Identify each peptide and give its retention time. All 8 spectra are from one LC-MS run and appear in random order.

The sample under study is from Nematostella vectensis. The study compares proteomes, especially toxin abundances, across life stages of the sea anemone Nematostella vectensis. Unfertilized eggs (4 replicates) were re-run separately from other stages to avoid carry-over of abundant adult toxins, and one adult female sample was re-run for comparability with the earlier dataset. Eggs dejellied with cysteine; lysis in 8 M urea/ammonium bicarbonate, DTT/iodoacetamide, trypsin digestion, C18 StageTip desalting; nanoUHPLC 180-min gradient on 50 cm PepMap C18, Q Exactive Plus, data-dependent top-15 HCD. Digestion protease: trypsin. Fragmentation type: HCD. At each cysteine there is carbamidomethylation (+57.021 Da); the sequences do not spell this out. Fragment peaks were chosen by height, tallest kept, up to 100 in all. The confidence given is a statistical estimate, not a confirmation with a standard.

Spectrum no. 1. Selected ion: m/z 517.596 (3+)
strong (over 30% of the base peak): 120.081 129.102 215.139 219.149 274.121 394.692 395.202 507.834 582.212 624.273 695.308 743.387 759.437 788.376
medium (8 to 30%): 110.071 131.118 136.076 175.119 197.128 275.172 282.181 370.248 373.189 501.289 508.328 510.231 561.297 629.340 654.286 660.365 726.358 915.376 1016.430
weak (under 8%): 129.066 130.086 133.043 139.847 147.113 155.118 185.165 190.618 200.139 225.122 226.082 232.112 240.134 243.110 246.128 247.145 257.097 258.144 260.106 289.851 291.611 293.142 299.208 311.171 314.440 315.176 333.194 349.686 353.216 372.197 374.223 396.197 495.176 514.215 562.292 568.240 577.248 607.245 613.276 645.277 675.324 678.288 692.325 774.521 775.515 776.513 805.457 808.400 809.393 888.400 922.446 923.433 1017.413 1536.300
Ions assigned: 136.08 [imm(Y)]; 175.12 [y1]; 274.12 [int. AAM]; 282.18 [b3-NH3]; 299.21 [b3]; 315.18 [b6++]; 353.22 [b4-NH3]; 370.25 [b4]; 372.20 [b7++]; 373.19 [int. VAAM]; 395.20 [y3]; 501.29 [b5]; 510.23 [y4]; 607.25 [y5-NH3]; 624.27 [y5]; 629.34 [b6]; 678.29 [y6-NH3]; 695.31 [y6]; 726.36 [b7-NH3]; 743.39 [b7]; 808.40 [y7]; 922.45 [y8]
Call: KVAAMQNLANDGYR, firm, 99%
RT: 53.0 min

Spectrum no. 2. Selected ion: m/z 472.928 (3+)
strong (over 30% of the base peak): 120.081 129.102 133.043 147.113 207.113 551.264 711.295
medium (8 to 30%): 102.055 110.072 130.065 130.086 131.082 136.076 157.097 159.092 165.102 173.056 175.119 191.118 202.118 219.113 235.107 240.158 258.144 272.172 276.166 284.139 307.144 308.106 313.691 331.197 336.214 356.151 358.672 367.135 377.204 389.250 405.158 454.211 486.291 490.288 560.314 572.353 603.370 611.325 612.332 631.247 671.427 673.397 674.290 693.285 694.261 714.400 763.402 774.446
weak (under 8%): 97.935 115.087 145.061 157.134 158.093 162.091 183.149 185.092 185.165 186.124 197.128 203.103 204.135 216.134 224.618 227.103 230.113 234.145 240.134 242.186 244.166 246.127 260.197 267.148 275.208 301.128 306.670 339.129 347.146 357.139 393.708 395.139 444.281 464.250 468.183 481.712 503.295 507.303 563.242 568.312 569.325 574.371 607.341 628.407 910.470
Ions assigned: 102.06 [imm(E)]; 110.07 [imm(H)]; 120.08 [imm(F)]; 129.10 [y1-H2O]; 130.09 [y1-NH3]; 133.04 [imm(C(cam))]; 147.11 [y1]; 186.12 [b2]; 258.14 [y2-H2O]; 377.20 [y3]; 464.25 [b8++]; 490.29 [y4]; 507.30 [b5]; 603.37 [y5]; 763.40 [y6]; 910.47 [y7]
Call: GKHAIFCLLTEK, firm, 99%
RT: 63.4 min

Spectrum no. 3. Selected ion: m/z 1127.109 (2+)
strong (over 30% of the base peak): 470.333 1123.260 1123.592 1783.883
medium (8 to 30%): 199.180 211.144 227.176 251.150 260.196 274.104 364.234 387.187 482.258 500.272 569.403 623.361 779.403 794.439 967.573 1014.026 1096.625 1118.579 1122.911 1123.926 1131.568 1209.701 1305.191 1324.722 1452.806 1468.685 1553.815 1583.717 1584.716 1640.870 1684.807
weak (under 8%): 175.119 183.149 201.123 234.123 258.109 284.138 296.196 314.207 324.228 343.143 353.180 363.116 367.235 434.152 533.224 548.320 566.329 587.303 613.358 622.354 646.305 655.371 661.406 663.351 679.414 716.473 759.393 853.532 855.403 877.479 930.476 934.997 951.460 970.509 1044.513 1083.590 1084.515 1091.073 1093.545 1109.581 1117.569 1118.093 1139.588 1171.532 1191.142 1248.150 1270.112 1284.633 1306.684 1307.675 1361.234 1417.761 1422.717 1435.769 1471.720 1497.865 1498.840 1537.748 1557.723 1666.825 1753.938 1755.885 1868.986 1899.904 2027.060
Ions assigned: 183.15 [int. PL-CO]; 199.18 [a2]; 201.12 [int. IS]; 211.14 [int. PL]; 227.18 [b2]; 260.20 [y2]; 274.10 [int. SAD]; 296.20 [b3-H2O]; 314.21 [b3]; 324.23 [int. PLL]; 367.24 [b4-H2O]; 387.19 [int. ISAD]; 470.33 [y4]; 482.26 [b5-H2O]; 500.27 [b5]; 569.40 [y5]; 613.36 [b6]; 716.47 [y6]; 853.53 [y7]; 877.48 [y15++]; 935.00 [y16++]; 967.57 [y8]; 970.51 [y17++]; 1014.03 [y18++]; 1044.51 [b10]; 1096.63 [y9]; 1118.09 [p-H2O++]; 1139.59 [b11-H2O]; 1209.70 [y10]; 1324.72 [y11]; 1435.77 [y12-NH3]; 1452.81 [y12]; 1537.75 [b14]; 1553.82 [y13]; 1640.87 [y14]; 1666.83 [b15-H2O]; 1684.81 [b15]; 1753.94 [y15]; 1755.89 [a16]; 1783.88 [b16]; 1868.99 [y16]; 2027.06 [y18]
Call: LISADLSTQDLENHFVPLLK, firm, 99%
RT: 118.3 min

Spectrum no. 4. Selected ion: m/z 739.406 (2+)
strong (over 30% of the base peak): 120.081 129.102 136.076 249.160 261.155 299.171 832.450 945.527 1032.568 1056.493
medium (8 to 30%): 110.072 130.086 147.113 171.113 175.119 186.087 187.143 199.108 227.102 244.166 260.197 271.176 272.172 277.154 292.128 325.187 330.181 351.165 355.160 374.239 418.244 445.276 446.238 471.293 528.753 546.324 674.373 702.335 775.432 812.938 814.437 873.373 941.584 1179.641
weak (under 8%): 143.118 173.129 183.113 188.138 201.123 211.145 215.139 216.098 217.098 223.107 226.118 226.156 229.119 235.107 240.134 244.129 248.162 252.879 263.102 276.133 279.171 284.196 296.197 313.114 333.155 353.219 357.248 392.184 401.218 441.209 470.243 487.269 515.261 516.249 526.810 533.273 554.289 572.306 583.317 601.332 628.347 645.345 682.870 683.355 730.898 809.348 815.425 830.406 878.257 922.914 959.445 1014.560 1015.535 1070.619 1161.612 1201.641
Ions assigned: 120.08 [imm(F)]; 129.10 [y1-H2O]; 130.09 [y1-NH3]; 143.12 [a2]; 147.11 [y1]; 171.11 [b2]; 173.13 [int. SI-CO]; 183.11 [int. SI-H2O]; 186.09 [int. GQ]; 201.12 [int. SI]; 217.10 [int. FS-H2O]; 235.11 [int. FS]; 244.13 [y2-NH3]; 261.16 [y2]; 271.18 [a3]; 276.13 [int. QF]; 299.17 [b3]; 333.16 [int. GQF]; 374.24 [y3]; 418.24 [a4]; 445.28 [y4]; 446.24 [b4]; 515.26 [b5-H2O]; 516.25 [b5-NH3]; 533.27 [b5]; 546.32 [y5]; 628.35 [b6-H2O]; 645.35 [y12-H2O++]; 674.37 [y6]; 682.87 [y13++]; 730.90 [p-NH3++]; 775.43 [y7]; 814.44 [y8-H2O]; 815.43 [y8-NH3]; 832.45 [y8]; 945.53 [y9]; 1014.56 [y10-H2O]; 1032.57 [y10]; 1161.61 [y11-H2O]; 1179.64 [y11]
Call: LGQFSIGTQTAINK, firm, 99%
RT: 77.0 min

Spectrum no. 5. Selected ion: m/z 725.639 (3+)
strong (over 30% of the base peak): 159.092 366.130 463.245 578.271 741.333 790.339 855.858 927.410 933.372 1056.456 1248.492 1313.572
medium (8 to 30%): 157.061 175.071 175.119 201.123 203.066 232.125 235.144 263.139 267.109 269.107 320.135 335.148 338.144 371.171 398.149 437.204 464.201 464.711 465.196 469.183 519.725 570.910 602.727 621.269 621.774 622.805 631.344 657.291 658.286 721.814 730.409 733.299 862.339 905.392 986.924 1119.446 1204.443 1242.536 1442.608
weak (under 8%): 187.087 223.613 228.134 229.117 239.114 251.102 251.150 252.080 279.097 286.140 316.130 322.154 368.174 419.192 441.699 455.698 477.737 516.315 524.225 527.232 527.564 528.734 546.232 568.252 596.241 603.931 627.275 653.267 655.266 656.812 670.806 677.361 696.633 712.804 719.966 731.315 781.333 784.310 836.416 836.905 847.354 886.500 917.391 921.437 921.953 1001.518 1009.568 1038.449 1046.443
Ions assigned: 159.09 [imm(W)]; 175.07 [a2]; 175.12 [y1]; 203.07 [b2]; 223.61 [y3-NH3++]; 232.13 [y3++]; 235.14 [int. YV-CO]; 239.11 [int. HE-CO]; 251.10 [int. DY-CO]; 263.14 [int. YV]; 267.11 [int. HE]; 269.11 [int. MH]; 279.10 [int. DY]; 316.13 [int. WE]; 320.14 [int. HEA-H2O]; 335.15 [y2]; 338.14 [int. HEA]; 366.13 [b3]; 368.17 [int. VMH]; 371.17 [y5++]; 398.15 [int. MHE]; 437.20 [a4]; 455.70 [y6-NH3++]; 463.25 [y3]; 465.20 [b4]; 469.18 [int. MHEA]; 519.73 [y7-H2O++]; 524.23 [int. HEAW]; 528.73 [y7++]; 578.27 [y4]; 596.24 [b5]; 603.93 [y13+++]; 621.77 [y8++]; 657.29 [y9++]; 658.29 [y14+++]; 696.63 [y15+++]; 712.80 [y10-H2O++]; 719.97 [p-NH3+++]; 721.81 [y10++]; 733.30 [b6]; 741.33 [y5]; 781.33 [y11-H2O++]; 790.34 [y11++]; 847.35 [y12-NH3++]; 855.86 [y12++]; 862.34 [b7]; 905.39 [y13++]; 927.41 [y6]; 933.37 [b8]; 986.92 [y14++]; 1038.45 [y7-H2O]; 1056.46 [y7]; 1119.45 [b9]; 1242.54 [y8]; 1248.49 [b10]; 1313.57 [y9]; 1442.61 [y10]
Call: SDYVMHEAWEWYDKCR, firm, 99%
RT: 94.0 min

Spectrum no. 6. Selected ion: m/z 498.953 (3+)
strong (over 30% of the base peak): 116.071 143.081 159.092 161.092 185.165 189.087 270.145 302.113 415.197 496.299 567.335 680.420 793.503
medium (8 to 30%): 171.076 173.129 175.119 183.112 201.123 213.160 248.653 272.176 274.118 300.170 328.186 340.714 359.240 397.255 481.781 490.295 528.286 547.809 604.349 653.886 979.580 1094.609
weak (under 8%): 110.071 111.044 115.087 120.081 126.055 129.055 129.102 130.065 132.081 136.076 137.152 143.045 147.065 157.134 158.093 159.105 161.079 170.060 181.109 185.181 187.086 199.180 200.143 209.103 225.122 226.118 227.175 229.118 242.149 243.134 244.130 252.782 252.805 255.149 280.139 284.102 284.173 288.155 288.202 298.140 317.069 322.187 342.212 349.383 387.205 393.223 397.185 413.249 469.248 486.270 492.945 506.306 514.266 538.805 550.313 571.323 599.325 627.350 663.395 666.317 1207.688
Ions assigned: 110.07 [imm(H)]; 158.09 [y1-NH3]; 159.09 [imm(W)]; 161.09 [a2]; 171.08 [b2-H2O]; 173.13 [int. TV-CO]; 175.12 [y1]; 181.11 [int. AH-CO]; 183.11 [int. TV-H2O]; 185.17 [int. VL-CO]; 189.09 [b2]; 199.18 [int. LL-CO]; 201.12 [int. TV]; 209.10 [int. AH]; 213.16 [int. VL]; 227.18 [int. LL]; 229.12 [int. LD]; 248.65 [y4++]; 270.15 [b3-H2O]; 272.18 [int. WL-CO]; 274.12 [int. DW-CO]; 280.14 [int. AHA]; 284.17 [y5++]; 288.16 [b3]; 288.20 [y2]; 300.17 [int. WL]; 302.11 [int. DW]; 322.19 [int. LAH]; 328.19 [int. VLD]; 340.71 [y6++]; 342.21 [y3-NH3]; 359.24 [y3]; 393.22 [int. LAHA]; 397.26 [y7++]; 415.20 [int. LDW]; 481.78 [y8-NH3++]; 490.30 [y8++]; 492.95 [p-H2O+++]; 496.30 [y4]; 514.27 [int. VLDW]; 538.81 [y9-H2O++]; 547.81 [y9++]; 550.31 [y5-NH3]; 567.34 [y5]; 604.35 [y10++]; 653.89 [y11++]; 663.40 [y6-NH3]; 680.42 [y6]; 793.50 [y7]; 979.58 [y8]; 1094.61 [y9]; 1207.69 [y10]
Call: STVLDWLLAHAIR, firm, 99%
RT: 137.9 min

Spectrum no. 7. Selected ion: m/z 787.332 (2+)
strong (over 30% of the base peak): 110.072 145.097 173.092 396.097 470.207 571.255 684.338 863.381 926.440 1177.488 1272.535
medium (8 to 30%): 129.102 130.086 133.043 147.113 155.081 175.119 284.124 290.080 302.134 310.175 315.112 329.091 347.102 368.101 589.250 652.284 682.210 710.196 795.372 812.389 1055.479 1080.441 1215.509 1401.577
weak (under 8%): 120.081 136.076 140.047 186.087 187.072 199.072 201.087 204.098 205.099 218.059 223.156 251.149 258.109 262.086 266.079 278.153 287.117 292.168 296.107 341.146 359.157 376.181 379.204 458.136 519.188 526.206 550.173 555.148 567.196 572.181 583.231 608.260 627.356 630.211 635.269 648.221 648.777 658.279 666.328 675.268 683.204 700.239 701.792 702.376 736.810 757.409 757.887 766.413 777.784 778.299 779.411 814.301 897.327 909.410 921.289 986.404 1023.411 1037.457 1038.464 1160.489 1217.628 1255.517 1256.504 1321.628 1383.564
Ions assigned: 129.10 [y1-H2O]; 130.09 [y1-NH3]; 133.04 [imm(C(cam))]; 136.08 [imm(Y)]; 145.10 [a2]; 147.11 [y1]; 155.08 [b2-H2O]; 173.09 [b2]; 187.07 [int. EG]; 201.09 [int. AE]; 218.06 [int. GC]; 258.11 [int. AEG]; 262.09 [int. TC]; 284.12 [b3-H2O]; 290.08 [int. CE]; 292.17 [y2-H2O]; 302.13 [b3]; 310.18 [y2]; 329.09 [int. EGC-H2O]; 341.15 [b4-H2O]; 347.10 [int. EGC]; 359.16 [b4]; 470.21 [y3]; 519.19 [b5]; 571.26 [y4]; 608.26 [y9++]; 666.33 [y5-H2O]; 684.34 [y5]; 736.81 [y12++]; 795.37 [y6-NH3]; 812.39 [y6]; 909.41 [y7-NH3]; 926.44 [y7]; 1038.46 [y8-NH3]; 1055.48 [y8]; 1215.51 [y9]; 1255.52 [y10-NH3]; 1272.54 [y10]; 1383.56 [y11-H2O]; 1401.58 [y11]
Call: TAEGCENQLTCYK, firm, 99%
RT: 52.9 min

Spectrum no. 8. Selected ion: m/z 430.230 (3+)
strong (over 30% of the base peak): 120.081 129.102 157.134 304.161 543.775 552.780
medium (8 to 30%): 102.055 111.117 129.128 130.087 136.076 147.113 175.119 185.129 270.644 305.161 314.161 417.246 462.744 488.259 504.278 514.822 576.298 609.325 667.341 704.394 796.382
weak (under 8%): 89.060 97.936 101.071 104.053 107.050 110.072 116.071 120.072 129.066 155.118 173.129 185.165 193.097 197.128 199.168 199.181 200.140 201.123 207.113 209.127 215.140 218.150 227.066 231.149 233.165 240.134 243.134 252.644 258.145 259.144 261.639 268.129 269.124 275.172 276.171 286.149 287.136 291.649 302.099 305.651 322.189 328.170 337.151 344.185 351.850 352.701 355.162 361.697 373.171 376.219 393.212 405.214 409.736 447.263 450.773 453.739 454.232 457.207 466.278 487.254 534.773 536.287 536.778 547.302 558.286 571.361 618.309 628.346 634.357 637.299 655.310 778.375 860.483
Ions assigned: 102.06 [imm(E)]; 129.10 [y1-H2O]; 130.09 [y1-NH3]; 147.11 [y1]; 157.13 [a2]; 185.13 [b2]; 200.14 [y2-H2O]; 201.12 [y2-NH3]; 218.15 [y2]; 258.15 [y3-NH3]; 275.17 [y3]; 302.10 [int. EDG]; 344.19 [y7-NH3++]; 352.70 [y7++]; 376.22 [y4]; 488.26 [y10++]; 543.78 [y11-H2O++]; 552.78 [y11++]; 558.29 [y6-H2O]; 576.30 [y6]; 609.33 [y12++]; 704.39 [y7]; 860.48 [y9]
Call: AIEDGVKEATGAK, firm, 99%
RT: 50.4 min